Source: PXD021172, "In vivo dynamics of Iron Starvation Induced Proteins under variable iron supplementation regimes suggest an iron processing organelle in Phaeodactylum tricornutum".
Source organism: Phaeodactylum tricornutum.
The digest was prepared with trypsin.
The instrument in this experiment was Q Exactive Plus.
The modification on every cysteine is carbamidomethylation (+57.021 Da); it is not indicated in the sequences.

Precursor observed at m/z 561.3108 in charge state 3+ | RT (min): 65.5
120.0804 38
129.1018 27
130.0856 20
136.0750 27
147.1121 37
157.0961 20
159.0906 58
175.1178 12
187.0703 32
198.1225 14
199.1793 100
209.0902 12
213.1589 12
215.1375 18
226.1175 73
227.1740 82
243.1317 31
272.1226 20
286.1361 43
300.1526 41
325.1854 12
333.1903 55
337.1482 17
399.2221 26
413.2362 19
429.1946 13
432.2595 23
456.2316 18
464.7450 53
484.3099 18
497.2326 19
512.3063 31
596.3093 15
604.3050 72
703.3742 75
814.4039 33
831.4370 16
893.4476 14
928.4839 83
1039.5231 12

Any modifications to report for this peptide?
Modifications to report: none.

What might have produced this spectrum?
{"LLVGEIEPQVGDVWK": 0.99}

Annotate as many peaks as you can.
m/z 147.1121: y_1
m/z 333.1903: y_2
m/z 432.2595: y_3
m/z 604.3050: y_5
m/z 703.3742: y_6
m/z 831.4370: y_7
m/z 928.4839: y_8
m/z 464.7450: y_8++
m/z 227.1740: b_2
m/z 512.3063: b_5
m/z 129.1018: y_1-H2O
m/z 130.0856: y_1-NH3
m/z 814.4039: y_7-NH3
m/z 456.2316: y_8-NH3++
m/z 1039.5231: y_9-H2O
m/z 199.1793: a_2
m/z 484.3099: a_5
m/z 157.0961: VG internal
m/z 187.0703: GE internal
m/z 198.1225: PQ-CO internal
m/z 213.1589: LV internal
m/z 215.1375: EI-CO internal
m/z 226.1175: PQ internal
m/z 243.1317: EI internal
m/z 272.1226: VGD internal
m/z 286.1361: VGE internal
m/z 300.1526: GEI internal
m/z 325.1854: PQV internal
m/z 399.2221: LVGE internal
m/z 429.1946: GEIE internal
m/z 497.2326: PQVGD internal
m/z 159.0906: imm W

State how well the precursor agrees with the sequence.
The m/z calculates to 561.3102, so the error is +1.1 ppm.